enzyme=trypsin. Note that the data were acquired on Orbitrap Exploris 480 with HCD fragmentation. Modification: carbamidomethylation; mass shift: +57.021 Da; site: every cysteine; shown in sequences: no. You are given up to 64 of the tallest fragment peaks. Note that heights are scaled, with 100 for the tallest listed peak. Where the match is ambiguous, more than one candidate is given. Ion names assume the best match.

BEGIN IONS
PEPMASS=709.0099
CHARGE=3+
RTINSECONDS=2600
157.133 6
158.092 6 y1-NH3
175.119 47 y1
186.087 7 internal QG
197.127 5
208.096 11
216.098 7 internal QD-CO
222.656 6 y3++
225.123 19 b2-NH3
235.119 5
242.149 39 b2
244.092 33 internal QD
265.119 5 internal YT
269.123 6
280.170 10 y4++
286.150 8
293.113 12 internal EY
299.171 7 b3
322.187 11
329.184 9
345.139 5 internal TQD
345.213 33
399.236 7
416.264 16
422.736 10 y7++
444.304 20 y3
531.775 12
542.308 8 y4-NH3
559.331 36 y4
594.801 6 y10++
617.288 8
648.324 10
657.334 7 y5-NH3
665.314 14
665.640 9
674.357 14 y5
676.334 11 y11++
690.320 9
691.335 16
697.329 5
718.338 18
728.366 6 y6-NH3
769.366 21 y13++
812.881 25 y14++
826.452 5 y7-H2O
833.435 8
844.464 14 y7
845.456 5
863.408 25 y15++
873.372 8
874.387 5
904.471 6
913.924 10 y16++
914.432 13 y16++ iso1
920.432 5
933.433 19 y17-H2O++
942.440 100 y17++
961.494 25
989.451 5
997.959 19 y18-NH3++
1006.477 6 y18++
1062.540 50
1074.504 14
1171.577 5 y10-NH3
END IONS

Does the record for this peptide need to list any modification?
Modified: yes (deamidation on N15).

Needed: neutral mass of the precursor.
2124.008 Da = 3 × (m/z − 1.00728).

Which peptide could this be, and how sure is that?
1) LQGTTSGEYTQDVAN[Deamidated]DIRR, probability 0.99

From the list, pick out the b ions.
b2 and b3.

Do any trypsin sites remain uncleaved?
Total missed: 1 (after R18).

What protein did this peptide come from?
Succinate dehydrogenase flavoprotein subunit (sdhA, Q1LKG5), residues 451 to 469.

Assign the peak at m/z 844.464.
The signal at m/z 844.464 is annotated y7: the last 7 residues (VANDIRR), charge 1+.